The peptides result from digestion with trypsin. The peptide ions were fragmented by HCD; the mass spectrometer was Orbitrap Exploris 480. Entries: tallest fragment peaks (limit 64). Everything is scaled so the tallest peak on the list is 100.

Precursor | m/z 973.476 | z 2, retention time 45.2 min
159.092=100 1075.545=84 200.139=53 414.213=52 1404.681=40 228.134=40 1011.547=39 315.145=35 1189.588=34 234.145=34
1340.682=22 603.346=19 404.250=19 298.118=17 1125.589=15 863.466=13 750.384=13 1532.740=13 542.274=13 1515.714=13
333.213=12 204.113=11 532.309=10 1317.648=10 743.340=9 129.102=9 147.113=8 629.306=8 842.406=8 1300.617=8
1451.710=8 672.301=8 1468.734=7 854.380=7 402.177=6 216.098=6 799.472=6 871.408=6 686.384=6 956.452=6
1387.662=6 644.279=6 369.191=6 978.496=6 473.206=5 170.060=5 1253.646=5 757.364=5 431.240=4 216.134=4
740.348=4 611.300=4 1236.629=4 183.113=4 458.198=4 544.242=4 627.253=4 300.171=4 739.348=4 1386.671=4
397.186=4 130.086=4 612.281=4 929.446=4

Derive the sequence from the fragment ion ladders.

Given a precursor m/z of 973.476 and a charge of 2+, the neutral mass equals 1944.937 Da.

For the y series, read from the C-terminus and start from water plus a proton (19.018):
y1 147.113: +128.095 = K
y2 234.145: +87.032 = S
y3 333.213: +99.068 = V
y4 404.250: +71.037 = A
y5 532.309: +128.059 = Q
y6 603.346: +71.037 = A
y7 750.384: +147.038 = M(+15.99)
y8 863.466: +113.082 = L/I
y9 978.496: +115.030 = D
y10 1075.545: +97.049 = P
y11 1189.588: +114.043 = N
y12 1317.648: +128.060 = Q
y13 1404.681: +87.033 = S
y14 1532.740: +128.059 = Q
Interval from the last y ion to the full peptide (MH+): 413.20 = unidentified residues

b series from the N-terminal end, starting value H+ (1.007):
b2 228.134: +227.127 = a gap that may be A + R, or L/I + N, or Q + V (this step gives no order)
b3 414.213: +186.079 = W
b4 542.274: +128.061 = Q
b5 629.306: +87.032 = S
b6 757.364: +128.058 = Q
b7 871.408: +114.044 = N

That gives {227.127}WQSQNPDLM(+15.99)AQAVSK; these steps do not settle the rest. Any L could be I.

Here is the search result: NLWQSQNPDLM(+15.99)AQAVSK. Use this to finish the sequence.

227.127: NL, 227.127 by calculation
Total: 1944.936 Da calculated, 1944.937 Da from the precursor.

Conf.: 0.99
Annotated peaks:
  129.102 y1-H2O+
  130.086 y1-NH3+
  147.113 y1+
  159.092 immonium W
  200.139 a2+
  216.098 int. QS
  216.134 y2-H2O+
  228.134 b2+
  234.145 y2+
  300.171 int. LW
  315.145 int. WQ
  333.213 y3+
  397.186 b3-NH3+
  402.177 int. WQS
  404.250 y4+
  414.213 b3+
  458.198 int. QSQN
  473.206 int. PDLM(+15.99)
  532.309 y5+
  542.274 b4+
  544.242 int. PDLM(+15.99)A
  603.346 y6+
  611.300 b5-H2O+
  612.281 b5-NH3+
  629.306 b5+
  672.301 int. PDLM(+15.99)AQ
  686.384 y7-CH4SO+
  739.348 b6-H2O+
  750.384 y7+
  757.364 b6+
  799.472 y8-CH4SO+
  854.380 b7-NH3+
  863.466 y8+
  871.408 b7+
  978.496 y9+
  1011.547 y10-CH4SO+
  1075.545 y10+
  1125.589 y11-CH4SO+
  1189.588 y11+
  1253.646 y12-CH4SO+
  1300.617 y12-NH3+
  1317.648 y12+
  1340.682 y13-CH4SO+
  1386.671 y13-H2O+
  1387.662 y13-NH3+
  1404.681 y13+
  1468.734 y14-CH4SO+
  1515.714 y14-NH3+
  1532.740 y14+